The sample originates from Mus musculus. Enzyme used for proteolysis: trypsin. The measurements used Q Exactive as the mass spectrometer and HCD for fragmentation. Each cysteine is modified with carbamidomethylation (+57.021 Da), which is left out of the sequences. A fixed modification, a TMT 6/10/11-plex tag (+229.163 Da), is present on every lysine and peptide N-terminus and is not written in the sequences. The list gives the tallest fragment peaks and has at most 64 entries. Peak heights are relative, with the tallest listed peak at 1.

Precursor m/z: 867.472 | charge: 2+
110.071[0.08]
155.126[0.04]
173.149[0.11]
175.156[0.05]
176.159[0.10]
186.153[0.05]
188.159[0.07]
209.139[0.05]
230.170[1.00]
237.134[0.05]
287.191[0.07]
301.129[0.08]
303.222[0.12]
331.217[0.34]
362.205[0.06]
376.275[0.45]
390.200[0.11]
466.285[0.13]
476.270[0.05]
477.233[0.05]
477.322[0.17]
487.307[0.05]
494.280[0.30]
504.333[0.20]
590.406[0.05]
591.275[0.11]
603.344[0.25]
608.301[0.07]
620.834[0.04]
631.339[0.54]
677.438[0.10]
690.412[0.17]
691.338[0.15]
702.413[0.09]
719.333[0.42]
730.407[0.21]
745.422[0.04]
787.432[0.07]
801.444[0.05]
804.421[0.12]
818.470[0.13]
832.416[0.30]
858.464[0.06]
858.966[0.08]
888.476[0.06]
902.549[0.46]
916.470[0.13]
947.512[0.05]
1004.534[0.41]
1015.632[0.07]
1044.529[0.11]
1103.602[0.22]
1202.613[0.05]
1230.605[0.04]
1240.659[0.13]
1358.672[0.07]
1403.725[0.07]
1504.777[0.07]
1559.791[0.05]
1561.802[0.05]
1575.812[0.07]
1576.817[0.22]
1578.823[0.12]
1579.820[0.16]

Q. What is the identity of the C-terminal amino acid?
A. K, lysine.

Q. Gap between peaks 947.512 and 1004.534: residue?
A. Observed difference: 57.022. Matching residue: glycine (G). Residue mass: 57.021.

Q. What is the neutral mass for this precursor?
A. Taking the proton mass 1.00728 off the m/z and then multiplying by 2 gives 1732.929 Da.

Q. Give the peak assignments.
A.
mz,ion
376.275,y1 +K
504.333,y2 +Q
690.412,y3 +W
818.470,y4 +Q
947.512,y5 +E
1004.534,y6 +G
1103.602,y7 +V
1240.659,y8 +H
620.834,y8^2
1403.725,y9 +Y
331.217,b1 +T
494.280,b2 +Y
631.339,b3 +H
730.407,b4 +V
787.432,b5 +G
916.470,b6 +E
1044.529,b7 +Q
1230.605,b8 +W
1358.672,b9 +Q
487.307,y2-NH3
801.444,y4-NH3
476.270,b2-H2O
303.222,a1
466.285,a2
603.344,a3
702.413,a4
888.476,a6
1202.613,a8
858.464,precursor-H2O^2
209.139,internal HV-CO
237.134,internal HV
301.129,internal YH
110.071,immonium H
230.170,whole tag
858.966,precursor-H2O^2 iso1

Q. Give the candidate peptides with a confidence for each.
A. TYHVGEQWQK
Match probability: 99%

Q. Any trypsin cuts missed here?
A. No missed cleavages.

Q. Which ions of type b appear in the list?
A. b1, b2, b3, b4, b5, b6, b7, b8 and b9.